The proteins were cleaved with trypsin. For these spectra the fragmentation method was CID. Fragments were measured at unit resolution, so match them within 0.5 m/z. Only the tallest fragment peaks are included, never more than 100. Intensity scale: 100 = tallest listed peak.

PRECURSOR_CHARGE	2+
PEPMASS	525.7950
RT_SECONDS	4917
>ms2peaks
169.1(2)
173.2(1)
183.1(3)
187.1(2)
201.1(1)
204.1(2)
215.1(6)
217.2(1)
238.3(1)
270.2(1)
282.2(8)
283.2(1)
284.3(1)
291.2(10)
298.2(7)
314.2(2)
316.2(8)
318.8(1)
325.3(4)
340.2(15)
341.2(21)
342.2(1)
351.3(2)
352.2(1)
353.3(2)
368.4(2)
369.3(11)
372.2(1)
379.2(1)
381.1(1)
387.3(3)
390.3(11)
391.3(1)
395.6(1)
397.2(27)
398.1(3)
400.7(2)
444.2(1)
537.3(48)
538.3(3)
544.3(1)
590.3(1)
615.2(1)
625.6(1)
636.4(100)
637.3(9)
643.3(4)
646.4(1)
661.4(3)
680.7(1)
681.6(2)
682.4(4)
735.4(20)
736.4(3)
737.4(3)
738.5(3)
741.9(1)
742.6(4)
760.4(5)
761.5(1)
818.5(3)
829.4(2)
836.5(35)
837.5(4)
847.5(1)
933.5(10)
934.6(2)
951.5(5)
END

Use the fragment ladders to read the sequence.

The precursor at m/z 525.7950 with charge 2+ has a neutral mass of 1049.575 Da.

y series, C-terminal residue first, counted from water plus a proton (19.018):
y(n) 291.2: +272.2 = an unread stretch
y(n) 390.3: +99.1 = V
y(n) 537.3: +147.0 = F
y(n) 636.4: +99.1 = V
y(n) 735.4: +99.0 = V
y(n) 836.5: +101.1 = T
y(n) 951.5: +115.0 = D
What is left from the last y ion to MH+: 99.1 = V

b series, read from the N-terminus, starting from a proton (1.007):
b2 215.1: +214.1 = perhaps D + V, or L/I + T (order unknown)
b3 316.2: +101.1 = T
b(n) 661.4: +345.2 = an unread stretch
b(n) 760.4: +99.0 = V
From the end of the b ladder to the whole peptide (MH+, less water): 272.2 = an unread stretch

The steps fix VDTVVFV<272.2>, where a mass stands for residues that they leave open.

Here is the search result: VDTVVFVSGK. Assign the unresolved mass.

The gap of 272.2 is SGK, calculated 272.148.
Whole peptide: calculated 1049.576 Da, measured 1049.575.

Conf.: 0.99
Fragment assignments: b2+ at 215.1, y3+ at 291.2, b3-H2O+ at 298.2, b3+ at 316.2, y7++ at 368.4, a4+ at 387.3, y4+ at 390.3, y4+ 13C at 391.3, b4-H2O+ at 397.2, b4-H2O+ 13C at 398.1, y5+ at 537.3, y5+ 13C at 538.3, y6+ at 636.4, y6+ 13C at 637.3, b6-H2O+ at 643.3, b6+ at 661.4, y7+ at 735.4, y7+ 13C at 736.4, b7+ at 760.4, b7+ 13C at 761.5, y8-H2O+ at 818.5, y8+ at 836.5, y8+ 13C at 837.5, y9-H2O+ at 933.5, y9-H2O+ 13C at 934.6, y9+ at 951.5